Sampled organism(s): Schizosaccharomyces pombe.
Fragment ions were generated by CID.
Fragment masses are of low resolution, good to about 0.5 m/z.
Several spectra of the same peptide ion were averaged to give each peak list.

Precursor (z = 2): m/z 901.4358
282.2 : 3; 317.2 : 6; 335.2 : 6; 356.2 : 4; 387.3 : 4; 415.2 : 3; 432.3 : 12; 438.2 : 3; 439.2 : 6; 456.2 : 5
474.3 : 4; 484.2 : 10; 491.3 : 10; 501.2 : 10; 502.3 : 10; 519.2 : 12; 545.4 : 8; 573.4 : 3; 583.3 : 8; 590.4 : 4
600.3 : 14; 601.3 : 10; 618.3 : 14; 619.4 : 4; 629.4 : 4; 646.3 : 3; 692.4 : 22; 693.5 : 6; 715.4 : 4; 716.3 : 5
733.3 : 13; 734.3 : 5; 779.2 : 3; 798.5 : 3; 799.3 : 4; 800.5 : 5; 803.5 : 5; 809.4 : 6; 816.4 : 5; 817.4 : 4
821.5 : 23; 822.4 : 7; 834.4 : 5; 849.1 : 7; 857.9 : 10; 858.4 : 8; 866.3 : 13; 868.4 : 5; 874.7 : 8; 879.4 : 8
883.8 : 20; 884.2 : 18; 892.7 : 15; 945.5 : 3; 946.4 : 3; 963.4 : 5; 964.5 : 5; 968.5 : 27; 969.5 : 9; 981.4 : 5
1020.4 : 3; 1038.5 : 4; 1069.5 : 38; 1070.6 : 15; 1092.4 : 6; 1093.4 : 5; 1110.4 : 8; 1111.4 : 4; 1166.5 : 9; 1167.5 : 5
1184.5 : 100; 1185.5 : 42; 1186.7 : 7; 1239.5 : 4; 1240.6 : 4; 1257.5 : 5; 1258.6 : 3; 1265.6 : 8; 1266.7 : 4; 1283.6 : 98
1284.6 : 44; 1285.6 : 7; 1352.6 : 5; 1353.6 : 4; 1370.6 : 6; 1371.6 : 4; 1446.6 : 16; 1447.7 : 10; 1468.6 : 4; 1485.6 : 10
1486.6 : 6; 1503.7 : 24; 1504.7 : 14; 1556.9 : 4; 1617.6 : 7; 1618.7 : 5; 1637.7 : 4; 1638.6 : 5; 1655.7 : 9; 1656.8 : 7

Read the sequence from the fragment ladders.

The uncharged mass of the precursor at m/z 901.4358 (2+) is 1800.857 Da.

The y ions, taken from the C-terminus, build up from water plus a proton (19.018):
y(n) 317.2: +298.2 = a stretch that the mass alone does not identify
y(n) 432.3: +115.1 = D
y(n) 545.4: +113.1 = L/I
y(n) 692.4: +147.0 = F
y(n) 821.5: +129.1 = E
y(n) 968.5: +147.0 = F
y(n) 1069.5: +101.0 = T
y(n) 1184.5: +115.0 = D
y(n) 1283.6: +99.1 = V
y(n) 1446.6: +163.0 = Y
y(n) 1503.7: +57.1 = G
Subtracting the last y ion from MH+: 298.2 = a stretch that the mass alone does not identify

For the b series, read from the N-terminus and start from a proton (1.007):
b(n) 356.2: +355.2 = a stretch that the mass alone does not identify
b(n) 519.2: +163.0 = Y
b(n) 618.3: +99.1 = V
b(n) 733.3: +115.0 = D
b(n) 834.4: +101.1 = T
b(n) 981.4: +147.0 = F
b(n) 1110.4: +129.0 = E
b(n) 1257.5: +147.1 = F
b(n) 1370.6: +113.1 = L/I
b(n) 1485.6: +115.0 = D
b(n) 1655.7: +170.1 = a gap, perhaps A + V, or G + L/I
From the final b ion to the whole peptide (MH+ minus water): 128.2 = K/Q

What the steps support is <298.2>GYVDTFEFLD<170.1>(K/Q); they leave the rest open. Read L as L or I.

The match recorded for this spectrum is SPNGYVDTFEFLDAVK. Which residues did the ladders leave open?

The gap of 298.2 is SPN, calculated 298.128.
The gap of 170.1 is AV, calculated 170.106.
The whole peptide comes to 1800.857 Da, against 1800.857 measured.

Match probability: 0.99
Assignments: b(3)-NH3 at 282.2, y(3) at 317.2, b(4) at 356.2, y(4)-NH3 at 415.2, y(4) at 432.3, a(5) at 491.3, b(5)-H2O at 501.2, b(5) at 519.2, y(5) at 545.4, b(6)-H2O at 600.3, b(6) at 618.3, b(6) 13C at 619.4, y(6) at 692.4, y(6) 13C at 693.5, b(7)-NH3 at 716.3, b(7) at 733.3, b(7) 13C at 734.3, y(7)-H2O at 803.5, y(14)^2 at 809.4, b(8)-H2O at 816.4, y(7) at 821.5, y(7) 13C at 822.4, b(8) at 834.4, y(15)^2 at 857.9, prec-H2O^2 at 892.7, b(9)-H2O at 963.4, y(8) at 968.5, y(8) 13C at 969.5, b(9) at 981.4, y(9) at 1069.5, y(9) 13C at 1070.6, b(10)-H2O at 1092.4, b(10) at 1110.4, b(10) 13C at 1111.4, y(10)-H2O at 1166.5, y(10) at 1184.5, y(10) 13C at 1185.5, b(11)-H2O at 1239.5, b(11) at 1257.5, b(11) 13C at 1258.6, y(11)-H2O at 1265.6, y(11) at 1283.6, y(11) 13C at 1284.6, b(12)-H2O at 1352.6, b(12) at 1370.6, b(12) 13C at 1371.6, y(12) at 1446.6, y(12) 13C at 1447.7, b(13)-NH3 at 1468.6, b(13) at 1485.6, y(13) at 1503.7, y(13) 13C at 1504.7, b(15)-H2O at 1637.7, b(15) at 1655.7, b(15) 13C at 1656.8